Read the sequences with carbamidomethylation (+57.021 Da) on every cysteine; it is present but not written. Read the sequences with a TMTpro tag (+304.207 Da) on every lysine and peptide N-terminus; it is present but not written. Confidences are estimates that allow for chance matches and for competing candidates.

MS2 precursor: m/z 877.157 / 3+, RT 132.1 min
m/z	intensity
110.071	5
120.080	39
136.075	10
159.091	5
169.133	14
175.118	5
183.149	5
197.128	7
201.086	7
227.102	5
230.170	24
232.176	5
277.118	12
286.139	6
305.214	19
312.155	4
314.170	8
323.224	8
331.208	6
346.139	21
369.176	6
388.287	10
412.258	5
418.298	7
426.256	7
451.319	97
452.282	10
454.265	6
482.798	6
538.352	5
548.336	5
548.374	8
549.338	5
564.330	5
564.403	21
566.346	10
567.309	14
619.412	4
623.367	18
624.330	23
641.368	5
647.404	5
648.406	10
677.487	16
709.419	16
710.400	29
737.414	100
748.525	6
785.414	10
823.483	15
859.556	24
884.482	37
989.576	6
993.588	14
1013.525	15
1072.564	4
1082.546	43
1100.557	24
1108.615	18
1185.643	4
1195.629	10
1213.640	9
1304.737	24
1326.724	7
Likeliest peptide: FDGIFESLLPVNGLLSGDK, high
Mods: only the fixed ones; Formula: C109[13C]14H195N23[15N]4O35; Calculated mass: 2628.4660 Da; Backbone bonds with an ion: 15 of 18; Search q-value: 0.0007; Taxon: Mus musculus; Observed mass: 2628.449 Da
Identified fragments:
immonium F 120.080
int(PV-CO) 169.133
int(PV) 197.128
int(FE) 277.118
int(DGI) 286.139
cleaved tag 305.214
y1 451.319
b1 452.282
y2-H2O 548.336
y2 566.346
b2 567.309
y3 623.367
b3 624.330
a4 709.419
y4 710.400
b4 737.414
y5 823.483
b5 884.482
y7 993.588
b6 1013.525
a7 1072.564
b7-H2O 1082.546
b7 1100.557
a8 1185.643
b8-H2O 1195.629
b8 1213.640
b9 1326.724

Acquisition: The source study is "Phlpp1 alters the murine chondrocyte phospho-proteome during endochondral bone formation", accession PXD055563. Species of origin: Mus musculus. The proteins had been digested by trypsin. Mass spectrometer used: Orbitrap Fusion Lumos.